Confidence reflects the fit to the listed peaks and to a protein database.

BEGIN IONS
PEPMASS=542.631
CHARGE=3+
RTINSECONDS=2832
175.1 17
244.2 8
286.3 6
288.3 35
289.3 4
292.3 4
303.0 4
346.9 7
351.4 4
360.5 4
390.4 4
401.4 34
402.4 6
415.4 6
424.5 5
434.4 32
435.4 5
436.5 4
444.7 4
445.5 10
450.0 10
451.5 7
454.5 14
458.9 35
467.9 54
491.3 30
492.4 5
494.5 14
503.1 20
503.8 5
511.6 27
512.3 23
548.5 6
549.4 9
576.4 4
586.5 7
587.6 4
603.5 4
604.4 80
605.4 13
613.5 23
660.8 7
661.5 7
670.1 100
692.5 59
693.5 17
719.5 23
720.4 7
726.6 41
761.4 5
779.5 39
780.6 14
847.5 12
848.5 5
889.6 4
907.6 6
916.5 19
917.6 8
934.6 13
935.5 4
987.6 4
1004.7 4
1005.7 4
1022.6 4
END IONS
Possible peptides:
  [iTRAQ8plex]-EGIDQSYQLLR [99%]
Modifications: an iTRAQ 8-plex tag on the N-terminus | Elemental formula: C64[13C]7H116N19[15N]O23 | Explained intensity: 82% | Bond coverage: 10 of 10 | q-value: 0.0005 | Protein: F-box only protein 21 (Predicted) (Fbxo21, A6J1M6) | Protein positions: 411-421 | Measured neutral mass: 1624.871 Da
Peaks accounted for: y1 = 175.1, y2 = 288.3, y3 = 401.4, y5 = 692.5, y5^2 = 346.9, y6 = 779.5, y6^2 = 390.4, y7 = 907.6, y7^2 = 454.5, y8 = 1022.6, b1 = 434.4, b2 = 491.3, b3 = 604.4, b4 = 719.5, b5 = 847.5, b5^2 = 424.5, b6 = 934.6, b6^2 = 467.9, b7^2 = 549.4, b8^2 = 613.5, b9^2 = 670.1, b10^2 = 726.6, y7-H2O^2 = 445.5, y8-H2O = 1004.7, y8-H2O^2 = 503.1, b3-H2O = 586.5, b5-H2O^2 = 415.4, b6-H2O = 916.5, b6-H2O^2 = 458.9, a3 = 576.4, y3+i = 402.4, b1+i = 435.4, b2+i = 492.4, b3+i = 605.4, y5+i = 693.5, b4+i = 720.4, y6+i = 780.6, b5+i = 848.5, b6+i = 935.5

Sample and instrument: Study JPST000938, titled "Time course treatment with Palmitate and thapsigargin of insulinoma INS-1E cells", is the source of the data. The origin of the sample is Rattus rattus. Sample conditions: material: INS-1E insulinoma cells; strain: INS-1E. The peptides come from proteins digested with trypsin. Which instrument and fragmentation? LTQ Orbitrap Velos and CID. Low-resolution MS/MS; allow 0.5 m/z on fragment masses.